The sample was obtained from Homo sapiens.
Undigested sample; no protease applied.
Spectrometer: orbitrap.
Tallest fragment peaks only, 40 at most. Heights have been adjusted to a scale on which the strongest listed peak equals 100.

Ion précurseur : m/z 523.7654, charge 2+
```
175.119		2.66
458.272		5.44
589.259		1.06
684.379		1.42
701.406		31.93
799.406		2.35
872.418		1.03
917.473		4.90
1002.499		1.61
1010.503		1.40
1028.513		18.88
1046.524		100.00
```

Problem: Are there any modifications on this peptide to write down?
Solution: No reportable modification.

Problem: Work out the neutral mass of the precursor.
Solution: 1045.516 Da; that is (m/z − 1.00728) times 2.

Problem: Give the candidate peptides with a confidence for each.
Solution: ETDSRPVSR (99%)

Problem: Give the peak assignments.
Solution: 175.119 = y1, 458.272 = y4, 701.406 = y6, 917.473 = y8, 589.259 = b5, 872.418 = b8, 684.379 = y6-17, 799.406 = y7-17, 1046.524 = parent

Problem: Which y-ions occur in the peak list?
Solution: y1, y4, y6 and y8.

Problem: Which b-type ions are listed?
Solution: b5 and b8.